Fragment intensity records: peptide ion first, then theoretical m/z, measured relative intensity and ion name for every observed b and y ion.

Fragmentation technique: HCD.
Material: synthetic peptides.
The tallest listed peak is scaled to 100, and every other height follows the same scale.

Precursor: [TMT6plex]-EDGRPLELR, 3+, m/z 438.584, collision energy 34
MZ = 175.119 | int = 12 | id = y1;
MZ = 288.203 | int = 16 | id = y2;
MZ = 314.195 | int = 9 | id = y5++;
MZ = 344.185 | int = 25 | id = b4++;
MZ = 359.213 | int = 5 | id = b1;
MZ = 417.246 | int = 6 | id = y3;
MZ = 420.756 | int = 100 | id = y7++;
MZ = 449.253 | int = 4 | id = b6++;
MZ = 474.240 | int = 47 | id = b2;
MZ = 478.270 | int = 5 | id = y8++;
MZ = 513.775 | int = 20 | id = b7++;
MZ = 531.261 | int = 3 | id = b3;
MZ = 570.317 | int = 4 | id = b8++;
MZ = 627.382 | int = 19 | id = y5

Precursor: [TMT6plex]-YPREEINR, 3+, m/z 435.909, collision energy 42
MZ = 175.119 | int = 59 | id = y1;
MZ = 289.162 | int = 21 | id = y2;
MZ = 323.697 | int = 18 | id = b3++;
MZ = 388.219 | int = 10 | id = b4++;
MZ = 393.234 | int = 100 | id = b1;
MZ = 402.246 | int = 35 | id = y3;
MZ = 452.740 | int = 39 | id = b5++;
MZ = 457.246 | int = 32 | id = y7++;
MZ = 531.289 | int = 30 | id = y4;
MZ = 566.303 | int = 10 | id = b7++;
MZ = 660.331 | int = 37 | id = y5

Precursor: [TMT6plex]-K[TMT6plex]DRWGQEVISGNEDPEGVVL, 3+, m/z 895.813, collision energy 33
MZ = 132.102 | int = 1 | id = y1;
MZ = 231.170 | int = 16 | id = y2;
MZ = 351.731 | int = 4 | id = b2++;
MZ = 587.428 | int = 1 | id = b1;
MZ = 613.356 | int = 4 | id = y6;
MZ = 615.361 | int = 1 | id = b6++;
MZ = 679.883 | int = 7 | id = b7++;
MZ = 702.455 | int = 5 | id = b2;
MZ = 729.417 | int = 11 | id = b8++;
MZ = 785.959 | int = 11 | id = b9++;
MZ = 829.475 | int = 5 | id = b10++;
MZ = 857.986 | int = 3 | id = b11++;
MZ = 915.007 | int = 8 | id = b12++;
MZ = 979.528 | int = 13 | id = b13++;
MZ = 1037.042 | int = 100 | id = b14++;
MZ = 1150.090 | int = 6 | id = b16++;
MZ = 1178.600 | int = 22 | id = b17++;
MZ = 1228.135 | int = 5 | id = b18++

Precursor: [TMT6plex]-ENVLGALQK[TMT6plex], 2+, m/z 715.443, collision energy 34
MZ = 359.213 | int = 47 | id = b1;
MZ = 376.276 | int = 53 | id = y1;
MZ = 473.256 | int = 52 | id = b2;
MZ = 504.334 | int = 49 | id = y2;
MZ = 572.324 | int = 79 | id = b3;
MZ = 617.418 | int = 40 | id = y3;
MZ = 685.408 | int = 70 | id = b4;
MZ = 688.456 | int = 24 | id = y4;
MZ = 742.430 | int = 36 | id = b5;
MZ = 745.477 | int = 100 | id = y5;
MZ = 813.467 | int = 42 | id = b6;
MZ = 858.561 | int = 66 | id = y6;
MZ = 926.551 | int = 30 | id = b7;
MZ = 957.629 | int = 16 | id = y7;
MZ = 1054.609 | int = 32 | id = b8;
MZ = 1071.672 | int = 37 | id = y8

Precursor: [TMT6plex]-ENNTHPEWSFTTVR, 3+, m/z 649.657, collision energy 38
MZ = 175.119 | int = 35 | id = y1;
MZ = 274.187 | int = 6 | id = y2;
MZ = 359.213 | int = 15 | id = b1;
MZ = 375.235 | int = 5 | id = y3;
MZ = 413.206 | int = 18 | id = b5++;
MZ = 461.733 | int = 2 | id = b6++;
MZ = 473.256 | int = 23 | id = b2;
MZ = 476.283 | int = 12 | id = y4;
MZ = 526.254 | int = 18 | id = b7++;
MZ = 561.783 | int = 9 | id = y9++;
MZ = 587.299 | int = 65 | id = b3;
MZ = 619.294 | int = 7 | id = b8++;
MZ = 623.351 | int = 18 | id = y5;
MZ = 662.810 | int = 4 | id = b9++;
MZ = 688.346 | int = 100 | id = b4;
MZ = 710.383 | int = 45 | id = y6;
MZ = 736.344 | int = 2 | id = b10++;
MZ = 825.405 | int = 31 | id = b5;
MZ = 896.462 | int = 67 | id = y7;
MZ = 1025.505 | int = 29 | id = y8;
MZ = 1122.558 | int = 72 | id = y9;
MZ = 1259.617 | int = 2 | id = y10

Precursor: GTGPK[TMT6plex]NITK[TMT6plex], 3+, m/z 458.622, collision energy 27
MZ = 159.076 | int = 2 | id = b2;
MZ = 376.276 | int = 18 | id = y1;
MZ = 449.271 | int = 8 | id = b7++;
MZ = 477.323 | int = 100 | id = y2;
MZ = 579.884 | int = 7 | id = y6++;
MZ = 590.407 | int = 9 | id = y3;
MZ = 608.395 | int = 6 | id = y7++;
MZ = 704.450 | int = 8 | id = y4